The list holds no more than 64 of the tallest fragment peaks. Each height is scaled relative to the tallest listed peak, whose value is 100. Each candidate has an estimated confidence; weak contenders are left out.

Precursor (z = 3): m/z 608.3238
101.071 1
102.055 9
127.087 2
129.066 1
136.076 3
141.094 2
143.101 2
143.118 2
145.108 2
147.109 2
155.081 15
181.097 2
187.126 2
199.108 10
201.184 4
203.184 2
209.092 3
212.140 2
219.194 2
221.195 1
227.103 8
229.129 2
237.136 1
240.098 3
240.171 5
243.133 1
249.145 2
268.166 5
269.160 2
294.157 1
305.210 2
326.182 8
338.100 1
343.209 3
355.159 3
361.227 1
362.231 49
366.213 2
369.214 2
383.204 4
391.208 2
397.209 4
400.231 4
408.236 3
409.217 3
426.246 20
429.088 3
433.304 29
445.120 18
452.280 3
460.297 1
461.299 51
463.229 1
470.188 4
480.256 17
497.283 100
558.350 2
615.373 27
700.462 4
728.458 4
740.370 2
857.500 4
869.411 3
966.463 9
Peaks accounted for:
| m/z | ion |
|---|---|
| 343.21 | y3 |
| 400.23 | y4 |
| 497.28 | y5 |
| 249.15 | y5^2 |
| 740.37 | y7 |
| 869.41 | y8 |
| 966.46 | y9 |
| 362.23 | b1 |
| 461.30 | b2 |
| 558.35 | b3 |
| 615.37 | b4 |
| 728.46 | b5 |
| 857.50 | b6 |
| 229.13 | y2-17 |
| 326.18 | y3-17 |
| 383.20 | y4-17 |
| 480.26 | y5-17 |
| 433.30 | a2 |
| 700.46 | a5 |
| 127.09 | int PG-28 |
| 155.08 | int PG |
| 199.11 | int EP-28 |
| 209.09 | int EP-18 |
| 227.10 | int EP |
| 243.13 | int IE |
| 268.17 | int PGI |
| 355.16 | int PEQ |
| 397.21 | int PGIE |
| 408.24 | int PGPR |
| 470.19 | int PEQD |
| 101.07 | Q immonium |
| 102.06 | E immonium |
| 305.21 | tag ion |
Peptide: (itraq8)-GVPGIEPEQDPGPRA
Assignment confidence: very strong, 99%
Other possibilities: n/a
Modified residues: an iTRAQ 8-plex tag on the N-terminus
Formula: C72[13C]7H127N22[15N]O26
Precursor error: -1.8 ppm
Explained intensity: 80%
Cleavages seen: 11 of 14
Neutral mass: 1821.950 Da

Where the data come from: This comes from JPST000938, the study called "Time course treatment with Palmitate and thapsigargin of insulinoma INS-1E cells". Species: Rattus rattus. Conditions of this sample: material: INS-1E insulinoma cells; strain: INS-1E. Protease used: trypsin. Acquired on LTQ Orbitrap Velos with HCD.